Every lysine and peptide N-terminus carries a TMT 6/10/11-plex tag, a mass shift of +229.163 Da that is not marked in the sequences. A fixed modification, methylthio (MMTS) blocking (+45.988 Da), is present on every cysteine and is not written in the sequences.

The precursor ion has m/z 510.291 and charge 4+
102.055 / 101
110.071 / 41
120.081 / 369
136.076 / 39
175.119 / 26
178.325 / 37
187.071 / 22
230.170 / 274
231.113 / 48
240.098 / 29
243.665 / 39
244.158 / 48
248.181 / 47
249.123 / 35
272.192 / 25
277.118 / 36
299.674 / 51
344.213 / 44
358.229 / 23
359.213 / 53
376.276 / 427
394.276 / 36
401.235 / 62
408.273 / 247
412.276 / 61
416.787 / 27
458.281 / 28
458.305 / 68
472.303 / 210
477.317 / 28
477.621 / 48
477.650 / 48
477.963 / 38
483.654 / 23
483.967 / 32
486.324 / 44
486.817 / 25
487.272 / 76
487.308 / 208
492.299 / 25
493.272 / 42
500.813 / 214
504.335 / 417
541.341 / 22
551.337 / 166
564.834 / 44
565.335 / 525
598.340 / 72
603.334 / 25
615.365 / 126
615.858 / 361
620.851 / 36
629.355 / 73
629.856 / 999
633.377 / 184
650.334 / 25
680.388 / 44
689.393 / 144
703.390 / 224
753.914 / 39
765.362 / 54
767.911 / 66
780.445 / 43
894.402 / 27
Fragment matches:
376.276	y1 +K
504.335	y2 +Q
633.377	y3 +E
780.445	y4 +F
359.213	b1 +E
458.281	b2 +V
408.273	b3++ +K
472.303	b4++ +Q
500.813	b5++ +G
565.335	b6++ +E
629.856	b7++ +E
703.390	b8++ +F
767.911	b9++ +E
486.324	y2-H2O
487.308	y2-NH3
244.158	y2-NH3++
615.365	y3-H2O
492.299	b5-NH3++
620.851	b7-H2O++
187.071	int. GE
249.123	int. EF-CO
277.118	int. EF
102.055	immonium E
120.081	immonium F
230.170	cleaved tag
Best hit: EVKQGEEFEQK, 99%
Monoisotopic mass: 2037.1351 Da; Share of listed intensity explained: 70%; Protein's organism: Mus musculus; Observed mass: 2037.135 Da; Residues whose order the peaks leave open: none

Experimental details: Organism of origin: Mus musculus. The sample: strain: C57BL/6J; material: quadriceps muscle; extract: TiO2 phosphopeptide enrichment (acetyl-lysine flow-through); sex: male; mixed groups: young, aged, aged + Corylin, pooled reference. The digestion used trypsin. Acquisition instrument: Orbitrap Fusion Lumos.